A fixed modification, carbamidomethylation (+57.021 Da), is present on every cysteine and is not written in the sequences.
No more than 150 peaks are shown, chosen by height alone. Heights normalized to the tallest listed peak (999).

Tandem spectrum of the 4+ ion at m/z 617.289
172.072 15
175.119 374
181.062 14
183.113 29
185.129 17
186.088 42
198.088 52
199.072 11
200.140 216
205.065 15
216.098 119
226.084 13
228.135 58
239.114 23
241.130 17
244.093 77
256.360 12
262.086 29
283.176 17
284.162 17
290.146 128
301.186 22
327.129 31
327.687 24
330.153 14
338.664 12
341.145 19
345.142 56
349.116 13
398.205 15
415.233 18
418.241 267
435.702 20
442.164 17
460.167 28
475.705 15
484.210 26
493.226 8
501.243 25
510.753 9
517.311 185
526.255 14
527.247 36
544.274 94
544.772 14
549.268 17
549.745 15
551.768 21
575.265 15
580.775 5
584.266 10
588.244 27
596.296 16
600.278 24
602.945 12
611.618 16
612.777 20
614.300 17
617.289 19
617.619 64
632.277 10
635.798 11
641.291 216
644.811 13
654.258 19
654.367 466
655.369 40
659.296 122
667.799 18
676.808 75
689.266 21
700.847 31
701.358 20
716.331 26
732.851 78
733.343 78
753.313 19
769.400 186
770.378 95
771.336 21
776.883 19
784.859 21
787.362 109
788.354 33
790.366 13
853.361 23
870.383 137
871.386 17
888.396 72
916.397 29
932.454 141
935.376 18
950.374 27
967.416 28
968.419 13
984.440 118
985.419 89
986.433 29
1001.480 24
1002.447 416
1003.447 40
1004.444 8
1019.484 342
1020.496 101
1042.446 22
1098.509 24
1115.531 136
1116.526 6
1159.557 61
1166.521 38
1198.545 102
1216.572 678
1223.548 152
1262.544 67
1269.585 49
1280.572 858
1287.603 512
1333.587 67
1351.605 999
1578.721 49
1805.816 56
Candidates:
  AKTNEDQTNLAGGM[Oxidation]SYDHVKDR - 99%
Molecular formula: C100H160N32O39S
Calculated monoisotopic mass: 2465.1241 Da
Intensity explained: 86%
Bonds covered: 20 of 21
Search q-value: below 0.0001
Protein match: RAD50-interacting protein 1 (SMACR_03709, A0A8S9A0Y9)
Taxon: Sordaria macrospora
Precursor neutral mass: 2465.127 Da
Order not fixed by the main ion series: A1-K2
Fragment assignments: 1351.61 y12, 1280.57 y11, 1216.57 y11-CH4SO, 1287.60 y12-CH4SO, 654.37 y5, 1002.45 b9, 175.12 y1, 1019.48 y8, 418.24 y3, 641.29 b6-H2O, 200.14 b2, 769.40 y6, 517.31 y4, 1223.55 y10, 932.45 y7, 870.38 b8-H2O, 1115.53 b10, 290.15 y2, 659.30 b6, 216.10 int TN, 984.44 b9-H2O, 787.36 b7, 1020.50 y8 iso1, 544.27 b5, 985.42 b9-NH3, 732.85 y13^2, 244.09 int NE, 888.40 b8, 1262.54 y11-H2O, 1333.59 y12-H2O, 228.14 int NL, 345.14 int TNE, 198.09 int TN-H2O, 1578.72 y14, 186.09 int AGG, 655.37 y5 iso1, 1003.45 b9 iso1, 1166.52 y9, 527.25 b5-NH3, 700.85 y13-CH4SO^2, 327.13 int TNE-H2O, 262.09 int GGM[Oxidation], 183.11 b2-NH3, 460.17 int TNED, 501.24 y8-H2O^2, 1001.48 y8-H2O, 1098.51 b10-NH3, 327.69 y5^2, 301.19 b3, 435.70 b8-H2O^2, 612.78 prec-H2O^4, 617.29 prec^4, 667.80 y12-NH3^2, 415.23 b4, 871.39 b8-H2O iso1, 283.18 b3-H2O, 284.16 b3-NH3, 549.27 b10-H2O^2, 185.13 int LA, 398.21 b4-NH3, 205.07 int GM[Oxidation], 330.15 b6^2, 526.26 b5-H2O, 349.12 int GGM[Oxidation]S, 226.08 int NE-H2O, 632.28 y11-NH3^2, 1004.44 b9 iso2, 1116.53 b10 iso1

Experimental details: Taxon: Sordaria macrospora. Experimental condition: strain: R19027 (wild type); genotype: wild type; genome: PRJNA391581; material: mycelium; time: 7 days; medium: BMM liquid medium; method: trypsin digestion, pH 8. The peptides result from digestion with trypsin.